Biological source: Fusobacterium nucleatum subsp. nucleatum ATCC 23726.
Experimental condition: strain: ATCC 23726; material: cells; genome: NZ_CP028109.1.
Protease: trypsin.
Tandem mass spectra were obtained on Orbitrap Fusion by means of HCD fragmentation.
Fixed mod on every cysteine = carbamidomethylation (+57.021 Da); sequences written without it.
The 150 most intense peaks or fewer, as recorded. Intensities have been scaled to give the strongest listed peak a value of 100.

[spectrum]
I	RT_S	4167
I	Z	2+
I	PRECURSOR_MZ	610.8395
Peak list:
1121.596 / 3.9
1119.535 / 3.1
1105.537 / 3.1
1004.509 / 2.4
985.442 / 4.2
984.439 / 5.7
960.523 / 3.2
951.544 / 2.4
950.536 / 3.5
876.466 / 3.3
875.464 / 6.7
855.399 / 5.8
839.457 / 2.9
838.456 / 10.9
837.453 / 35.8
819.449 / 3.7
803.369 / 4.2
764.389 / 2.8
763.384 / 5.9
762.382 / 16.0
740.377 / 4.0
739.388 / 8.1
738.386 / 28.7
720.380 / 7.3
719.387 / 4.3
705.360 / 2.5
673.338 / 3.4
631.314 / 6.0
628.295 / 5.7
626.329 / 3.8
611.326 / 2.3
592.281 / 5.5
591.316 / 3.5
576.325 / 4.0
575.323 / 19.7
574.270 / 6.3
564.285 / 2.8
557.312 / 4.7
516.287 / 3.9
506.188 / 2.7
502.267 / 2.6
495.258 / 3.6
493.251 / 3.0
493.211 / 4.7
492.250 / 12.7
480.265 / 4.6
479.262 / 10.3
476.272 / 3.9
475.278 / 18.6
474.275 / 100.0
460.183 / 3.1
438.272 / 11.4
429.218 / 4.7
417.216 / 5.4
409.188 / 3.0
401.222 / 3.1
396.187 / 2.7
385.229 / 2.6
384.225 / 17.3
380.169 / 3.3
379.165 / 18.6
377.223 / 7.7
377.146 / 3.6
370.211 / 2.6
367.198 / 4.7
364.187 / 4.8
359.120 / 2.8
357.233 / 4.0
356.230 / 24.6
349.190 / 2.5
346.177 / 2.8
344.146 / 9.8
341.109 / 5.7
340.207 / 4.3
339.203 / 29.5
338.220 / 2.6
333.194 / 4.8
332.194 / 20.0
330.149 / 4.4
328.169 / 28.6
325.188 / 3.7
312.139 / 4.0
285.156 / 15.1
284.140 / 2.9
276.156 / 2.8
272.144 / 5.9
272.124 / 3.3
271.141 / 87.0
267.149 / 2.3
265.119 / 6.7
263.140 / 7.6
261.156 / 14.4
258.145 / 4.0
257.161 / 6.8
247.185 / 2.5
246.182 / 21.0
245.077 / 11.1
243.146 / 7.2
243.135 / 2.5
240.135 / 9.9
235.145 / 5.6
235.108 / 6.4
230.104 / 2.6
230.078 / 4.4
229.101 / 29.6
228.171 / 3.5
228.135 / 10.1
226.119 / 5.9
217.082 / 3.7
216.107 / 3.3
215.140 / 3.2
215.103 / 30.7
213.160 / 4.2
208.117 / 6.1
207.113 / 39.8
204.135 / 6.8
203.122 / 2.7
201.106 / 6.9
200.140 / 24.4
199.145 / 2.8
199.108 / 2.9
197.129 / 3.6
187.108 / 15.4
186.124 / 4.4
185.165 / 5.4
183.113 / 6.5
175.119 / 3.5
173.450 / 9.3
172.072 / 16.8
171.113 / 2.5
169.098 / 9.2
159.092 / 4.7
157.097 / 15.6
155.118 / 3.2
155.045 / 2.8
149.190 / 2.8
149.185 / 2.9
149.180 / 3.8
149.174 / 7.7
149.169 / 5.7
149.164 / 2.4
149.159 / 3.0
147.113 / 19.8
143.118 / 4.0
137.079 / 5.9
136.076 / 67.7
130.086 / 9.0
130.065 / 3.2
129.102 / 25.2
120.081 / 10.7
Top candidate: VGNIVYTPMVK
Reliability: 99%
PTMs: none
Molecular formula: C56H93N13O15S
Calculated mass: 1219.6635 Da
Precursor mass error: +0.8 ppm
Share of listed intensity explained: 57%
Backbone bonds with an ion: 10 of 10
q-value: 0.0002
From protein: glycerophosphodiester phosphodiesterase (glpQ, D5REY0)
Residues: 286-296
Protein's organism: Fusobacterium nucleatum
Residues whose order the peaks leave open: none
Fragment ions:
- 147.113: y1
- 246.182: y2
- 377.223: y3
- 474.275: y4
- 575.323: y5
- 738.386: y6
- 837.453: y7
- 950.536: y8
- 1121.596: y10
- 157.097: b2
- 271.141: b3
- 384.225: b4
- 130.086: y1-NH3
- 228.171: y2-H2O
- 557.312: y5-H2O
- 720.380: y6-H2O
- 819.449: y7-H2O
- 367.198: b4-NH3
- 129.102: a2
- 243.146: a3
- 356.230: a4
- 171.113: internal TP-CO
- 172.072: internal GN
- 185.165: internal IV-CO
- 199.108: internal TP
- 200.140: internal NI-CO
- 201.106: internal PM-CO
- 213.160: internal IV
- 228.135: internal NI
- 229.101: internal PM
- 235.145: internal VY-CO
- 263.140: internal VY
- 265.119: internal YT
- 285.156: internal GNI
- 312.139: internal TPM-H2O
- 328.169: internal PMV
- 330.149: internal TPM
- 346.177: internal VYT-H2O
- 364.187: internal VYT
- 429.218: internal TPMV
- 493.211: internal YTPM
- 136.076: immonium Y
- 137.079: immonium Y M+1
- 230.104: internal PM M+1
- 247.185: y2 M+1
- 272.144: b3 M+1
- 357.233: a4 M+1
- 385.229: b4 M+1
- 475.278: y4 M+1
- 576.325: y5 M+1
- 739.388: y6 M+1
- 838.456: y7 M+1
- 839.457: y7 M+2
- 951.544: y8 M+1
Another precursor seems to contribute: AYEDNFFAGGK, 2+, precursor 609.78. Ions: y2 204.135, b2 235.108, y3 261.156, y4 332.194, y5 479.262, y6 626.329, y7 740.377, y8 855.399, y9 984.439